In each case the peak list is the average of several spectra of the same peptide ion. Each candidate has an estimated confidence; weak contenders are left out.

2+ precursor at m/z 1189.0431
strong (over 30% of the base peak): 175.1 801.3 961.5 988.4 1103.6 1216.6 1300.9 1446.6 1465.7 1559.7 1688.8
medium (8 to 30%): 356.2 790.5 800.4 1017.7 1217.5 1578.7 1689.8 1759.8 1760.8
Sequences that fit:
1) NDQLFAEIDDLN[Deamidated]GGQEALEER: 90%
Formula: C99H153N27O41; Calculated monoisotopic mass: 2376.0717 Da; Cleavages seen: 9 of 20; Organism: Escherichia coli
Labelled peaks: y1 at 175.1, a7 at 790.5, b7-H2O at 800.4, b7-NH3 at 801.3, y9 at 988.4, y10 at 1103.6, y11 at 1216.6, y11 iso1 at 1217.5, y13 at 1446.6, y14 at 1559.7, y15 at 1688.8, y15 iso1 at 1689.8, y16 at 1759.8, b16 at 1760.8

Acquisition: Taxon: Escherichia coli. The fragments were produced by HCD. Expect fragment mass errors of up to 0.5 m/z.